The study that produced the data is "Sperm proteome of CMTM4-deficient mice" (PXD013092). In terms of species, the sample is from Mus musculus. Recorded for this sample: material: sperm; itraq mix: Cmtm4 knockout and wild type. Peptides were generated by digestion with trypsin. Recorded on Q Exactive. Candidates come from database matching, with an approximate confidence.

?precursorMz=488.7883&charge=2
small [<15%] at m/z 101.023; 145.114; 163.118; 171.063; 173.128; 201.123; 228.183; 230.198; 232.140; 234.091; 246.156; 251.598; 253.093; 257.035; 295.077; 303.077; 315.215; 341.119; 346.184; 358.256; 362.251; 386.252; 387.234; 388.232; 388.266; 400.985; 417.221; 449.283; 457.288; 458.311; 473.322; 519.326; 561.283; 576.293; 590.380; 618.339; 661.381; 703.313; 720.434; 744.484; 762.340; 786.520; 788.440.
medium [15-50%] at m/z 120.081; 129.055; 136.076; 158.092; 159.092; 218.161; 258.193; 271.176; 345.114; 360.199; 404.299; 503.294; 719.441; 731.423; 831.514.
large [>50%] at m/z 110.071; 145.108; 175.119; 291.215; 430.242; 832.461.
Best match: (+144.10)-TLC(+57.02)GLLR
Assignment confidence: strong
Not ruled out: none in contention
Mods: an iTRAQ 4-plex tag on the N-terminus and carbamidomethylation on C3
Precursor neutral mass: 975.562 Da
Order not shown by the fragments: none
Peak identities:
y(1)+	175.119
tag ion	145.108
y(6)+	731.423
y(2)-NH3+	271.176
a(1)+	218.161
y(1)-NH3+	158.092
b(1)+	246.156
y(4)+	458.311
y(5)+	618.339
b(4)+	576.293